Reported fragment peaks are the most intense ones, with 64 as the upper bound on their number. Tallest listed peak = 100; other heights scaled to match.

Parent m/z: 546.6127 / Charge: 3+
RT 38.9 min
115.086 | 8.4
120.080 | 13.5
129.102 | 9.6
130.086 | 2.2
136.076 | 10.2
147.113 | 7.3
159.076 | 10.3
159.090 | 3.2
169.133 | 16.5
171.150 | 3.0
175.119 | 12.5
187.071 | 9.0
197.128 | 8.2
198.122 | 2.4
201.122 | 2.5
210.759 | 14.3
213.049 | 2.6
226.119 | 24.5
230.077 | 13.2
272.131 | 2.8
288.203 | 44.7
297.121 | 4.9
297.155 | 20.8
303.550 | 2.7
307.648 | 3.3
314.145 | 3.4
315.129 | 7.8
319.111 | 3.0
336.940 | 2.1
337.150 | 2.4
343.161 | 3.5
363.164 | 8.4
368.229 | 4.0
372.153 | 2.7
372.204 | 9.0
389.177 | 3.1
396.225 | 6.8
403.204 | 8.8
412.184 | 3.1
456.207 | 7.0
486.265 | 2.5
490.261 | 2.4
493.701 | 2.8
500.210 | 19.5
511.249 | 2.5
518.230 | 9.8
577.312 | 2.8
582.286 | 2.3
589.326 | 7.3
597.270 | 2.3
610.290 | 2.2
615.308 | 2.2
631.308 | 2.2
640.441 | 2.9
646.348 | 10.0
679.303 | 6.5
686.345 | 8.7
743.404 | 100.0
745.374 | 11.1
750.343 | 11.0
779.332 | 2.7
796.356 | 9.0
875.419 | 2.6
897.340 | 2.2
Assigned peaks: 175.12 y1 +R; 288.20 y2 +L; 646.35 y6; 743.40 y7 +P; 372.20 y7²⁺; 187.07 b2 +DA; 315.13 b3 +Q; 372.15 b4 +G; 500.21 b5 +Q; 796.36 b8 +PQA; 297.12 b3-H2O; 779.33 b8-NH3; 159.08 a2; 169.13 internal VP-CO; 197.13 internal VP; 198.12 internal QP-CO; 226.12 internal QP; 297.16 internal PQA; 314.15 internal QGQ; 396.23 internal PQAV; 456.21 internal PVSGD
Match: DAQGQPQAVPVSGDLR - 99%
Modifications: none
Formula: C68H112N22O25
Error: -0.4 ppm
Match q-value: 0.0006
Residues whose order the peaks leave open: D1-A2, P6-A8, V11-D14

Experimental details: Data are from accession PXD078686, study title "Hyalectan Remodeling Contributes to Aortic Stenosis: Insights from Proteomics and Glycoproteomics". Sample species: Homo sapiens. Peptides were generated by digestion with trypsin. The mass spectrometer used was Q Exactive HF, with HCD as the fragmentation method.